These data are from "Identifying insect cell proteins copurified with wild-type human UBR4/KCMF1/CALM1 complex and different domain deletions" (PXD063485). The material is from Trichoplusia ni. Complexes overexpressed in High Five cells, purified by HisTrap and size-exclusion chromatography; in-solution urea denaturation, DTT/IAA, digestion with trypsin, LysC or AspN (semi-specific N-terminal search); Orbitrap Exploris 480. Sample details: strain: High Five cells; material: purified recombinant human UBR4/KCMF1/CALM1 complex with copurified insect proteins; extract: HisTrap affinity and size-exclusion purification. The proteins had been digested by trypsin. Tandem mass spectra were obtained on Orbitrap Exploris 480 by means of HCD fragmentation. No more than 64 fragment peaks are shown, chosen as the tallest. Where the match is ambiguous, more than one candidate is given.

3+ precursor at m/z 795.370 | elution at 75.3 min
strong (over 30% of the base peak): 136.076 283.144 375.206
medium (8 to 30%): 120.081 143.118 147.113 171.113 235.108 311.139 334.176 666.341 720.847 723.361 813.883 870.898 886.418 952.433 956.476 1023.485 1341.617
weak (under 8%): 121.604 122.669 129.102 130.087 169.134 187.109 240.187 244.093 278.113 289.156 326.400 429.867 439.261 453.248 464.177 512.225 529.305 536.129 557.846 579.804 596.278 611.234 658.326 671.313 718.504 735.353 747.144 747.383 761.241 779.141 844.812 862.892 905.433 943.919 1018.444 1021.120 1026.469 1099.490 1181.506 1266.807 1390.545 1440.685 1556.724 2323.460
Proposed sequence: VAYFYNADVGNFHYGPGHPMK
Chance of being right: 0.99
Modifications: none; Monoisotopic mass: 2383.0844 Da; Explained intensity: 72%; Cleavages seen: 13 of 20; Taxon: Trichoplusia ni; Order not fixed by the main ion series: V1-A2, A7-D8, G10-F12, P16-H18, P19-M20
Assignments:
Imm-F	120.08
y1-H2O+	129.10
y1-NH3+	130.09
Imm-Y	136.08
a2+	143.12
y1+	147.11
b2+	171.11
internal-AY	235.11
internal-YN	278.11
internal-YF-CO	283.14
internal-YF	311.14
b3+	334.18
y3+	375.21
internal-YNAD	464.18
y6+	666.34
y12++	671.31
y13++	720.85
y7+	723.36
y15++	813.88
y16++	870.90
y8+	886.42
y17-NH3++	943.92
y17++	952.43
y9+	1023.49
y12+	1341.62
y13+	1440.69